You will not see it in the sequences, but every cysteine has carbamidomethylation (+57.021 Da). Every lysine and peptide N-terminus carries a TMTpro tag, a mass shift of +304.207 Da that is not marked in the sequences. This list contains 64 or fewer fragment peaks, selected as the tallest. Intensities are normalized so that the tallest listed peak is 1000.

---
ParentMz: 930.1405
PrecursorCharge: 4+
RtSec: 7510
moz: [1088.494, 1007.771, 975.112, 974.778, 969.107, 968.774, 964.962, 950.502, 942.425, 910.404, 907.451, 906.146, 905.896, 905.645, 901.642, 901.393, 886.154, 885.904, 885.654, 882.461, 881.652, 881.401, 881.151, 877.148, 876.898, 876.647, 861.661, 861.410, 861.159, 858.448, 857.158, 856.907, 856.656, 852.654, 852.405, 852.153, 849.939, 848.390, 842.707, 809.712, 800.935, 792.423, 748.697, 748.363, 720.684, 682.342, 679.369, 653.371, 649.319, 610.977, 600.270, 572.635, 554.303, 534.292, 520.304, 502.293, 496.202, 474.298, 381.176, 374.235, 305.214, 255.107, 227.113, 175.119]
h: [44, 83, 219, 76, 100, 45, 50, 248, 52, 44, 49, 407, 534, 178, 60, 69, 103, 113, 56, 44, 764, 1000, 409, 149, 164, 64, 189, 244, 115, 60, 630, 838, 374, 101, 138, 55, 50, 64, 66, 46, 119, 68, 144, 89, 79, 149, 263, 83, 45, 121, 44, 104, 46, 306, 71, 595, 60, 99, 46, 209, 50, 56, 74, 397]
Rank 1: S(+79.97)QPPGEDS(+79.97)DT(+79.97)DVDDDSRPPGRPAEVHLER (probable)
Elemental formula: C137[13C]7H229N42[15N]2O65P3
Precursor error: -0.7 ppm
Explained intensity: 37%
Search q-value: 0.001
From protein: Mediator of DNA damage checkpoint protein 1 (MDC1, Q14676)
Location: 292-320
Organism: Homo sapiens
Order taken from the database: S1-Q2, P3-T10, S16-R17, P18-R21, P22-E24, H26-E28
Matched peaks: 175.119 y(1) | 305.214 cleaved tag | 381.176 int. PPGE | 496.202 int. PPGED | 502.293 b(2)-H3PO4 | 534.292 y(14)³⁺ | 554.303 y(4) | 572.635 y(15)³⁺ | 600.270 b(2) | 610.977 y(16)³⁺ | 649.319 y(17)³⁺ | 653.371 y(5) | 679.369 y(12)²⁺ | 682.342 y(18)³⁺ | 720.684 y(19)³⁺ | 792.423 y(14)-NH3²⁺ | 800.935 y(14)²⁺ | 849.939 y(15)-NH3²⁺ | 858.448 y(15)²⁺ | 882.461 b(6)-H3PO4 | 905.645 precursor-H3PO4⁴⁺ | 905.896 precursor-H3PO4⁴⁺ 13C | 906.146 precursor-H3PO4⁴⁺ 13C2 | 907.451 y(16)-NH3²⁺ | 950.502 y(8) | 964.962 y(17)-NH3²⁺

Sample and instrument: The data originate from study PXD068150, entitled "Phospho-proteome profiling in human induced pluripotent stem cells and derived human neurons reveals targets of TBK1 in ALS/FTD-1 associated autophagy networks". This one is from Homo sapiens. Sample conditions: method: TMTpro 18-plex, Orbitrap HCD MS2. Proteins were cut into peptides with trypsin. Acquired with HCD fragmentation.